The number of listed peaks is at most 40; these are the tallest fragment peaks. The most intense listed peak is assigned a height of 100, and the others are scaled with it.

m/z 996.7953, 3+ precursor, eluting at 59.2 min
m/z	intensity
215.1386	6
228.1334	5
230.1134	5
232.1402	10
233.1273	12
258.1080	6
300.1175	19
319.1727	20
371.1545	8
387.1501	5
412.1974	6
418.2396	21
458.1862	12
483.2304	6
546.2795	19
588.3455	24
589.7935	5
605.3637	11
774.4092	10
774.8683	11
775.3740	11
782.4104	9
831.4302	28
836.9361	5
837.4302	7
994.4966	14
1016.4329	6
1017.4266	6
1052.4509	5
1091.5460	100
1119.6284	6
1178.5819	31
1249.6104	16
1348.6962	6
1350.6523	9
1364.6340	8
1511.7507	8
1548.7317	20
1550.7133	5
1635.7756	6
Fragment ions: 232.14 is y(2) +GR, 319.17 is y(3) +S, 418.24 is y(4) +V, 588.35 is y(6) +GI, 774.41 is y(7) +E[Carbamidomethyl], 831.43 is y(8) +G, 994.50 is y(9) +Y, 1091.55 is y(10) +P, 546.28 is y(10)²⁺, 1178.58 is y(11) +S, 589.79 is y(11)²⁺, 1249.61 is y(12) +A, 1364.63 is y(13) +D, 1548.73 is y(15) +PS, 774.87 is y(15)²⁺, 1635.78 is y(16) +S, 1052.45 is b(10), 215.14 is internal-TI, 300.12 is internal-PSD, 371.15 is internal-PSDA, 387.15 is internal-SPSD, 458.19 is internal-PSDAS, 775.37 is y(15)²⁺ M+1
Putative peptide: GNSDFSETTIISTSPSDASPYGE[Carbamidomethyl]GIVSGR
Match probability: 75%
Alternative assignments: none in contention
Observed mass: 2987.364 Da

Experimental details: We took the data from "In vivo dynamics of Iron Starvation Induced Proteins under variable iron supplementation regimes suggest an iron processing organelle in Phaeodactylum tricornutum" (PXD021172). Taxonomy: Phaeodactylum tricornutum. Recorded for this sample: material: cells. Enzyme: trypsin. Instrument: Q Exactive Plus.